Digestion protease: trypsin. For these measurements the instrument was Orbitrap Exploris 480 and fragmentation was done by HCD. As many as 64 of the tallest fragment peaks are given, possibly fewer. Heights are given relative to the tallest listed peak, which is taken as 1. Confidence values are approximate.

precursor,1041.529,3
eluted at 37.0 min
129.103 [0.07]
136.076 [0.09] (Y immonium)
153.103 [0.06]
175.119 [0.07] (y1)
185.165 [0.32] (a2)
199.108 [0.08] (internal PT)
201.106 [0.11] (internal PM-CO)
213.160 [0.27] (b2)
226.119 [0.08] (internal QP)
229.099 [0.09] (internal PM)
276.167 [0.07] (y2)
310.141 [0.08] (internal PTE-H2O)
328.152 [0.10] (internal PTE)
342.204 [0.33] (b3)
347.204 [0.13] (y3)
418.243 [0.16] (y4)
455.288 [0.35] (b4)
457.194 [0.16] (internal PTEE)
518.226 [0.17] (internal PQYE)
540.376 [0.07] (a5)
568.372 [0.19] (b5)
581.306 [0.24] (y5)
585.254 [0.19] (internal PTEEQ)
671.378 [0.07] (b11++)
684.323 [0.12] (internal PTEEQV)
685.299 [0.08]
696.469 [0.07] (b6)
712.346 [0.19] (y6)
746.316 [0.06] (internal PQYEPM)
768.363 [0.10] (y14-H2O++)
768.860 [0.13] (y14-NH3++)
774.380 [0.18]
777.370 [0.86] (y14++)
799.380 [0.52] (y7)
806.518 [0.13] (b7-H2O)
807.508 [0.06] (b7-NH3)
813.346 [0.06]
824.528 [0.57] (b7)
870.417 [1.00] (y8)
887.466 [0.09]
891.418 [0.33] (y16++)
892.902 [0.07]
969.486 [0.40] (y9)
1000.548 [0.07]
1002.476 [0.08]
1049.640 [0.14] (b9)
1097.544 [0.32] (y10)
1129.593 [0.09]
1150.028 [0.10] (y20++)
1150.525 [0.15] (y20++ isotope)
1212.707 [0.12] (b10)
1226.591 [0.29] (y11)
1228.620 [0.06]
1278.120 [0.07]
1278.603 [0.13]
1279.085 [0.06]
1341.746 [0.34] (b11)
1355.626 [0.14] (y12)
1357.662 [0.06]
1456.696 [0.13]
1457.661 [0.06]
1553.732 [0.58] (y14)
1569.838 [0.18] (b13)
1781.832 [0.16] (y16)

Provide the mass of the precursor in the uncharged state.
The expression (m/z − 1.00728) × 3 evaluates to 3121.565 Da.

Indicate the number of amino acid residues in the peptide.
A total of 27 residues.

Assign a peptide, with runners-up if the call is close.
LVELLKQPQYEPMPTEEQVASMYAATR - secure

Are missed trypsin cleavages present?
Missed cleavages: 1; C-terminal to K6.

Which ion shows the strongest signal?
The identity of the m/z 870.417 peak is y8: the last 8 residues (ASMYAATR), charge 1+.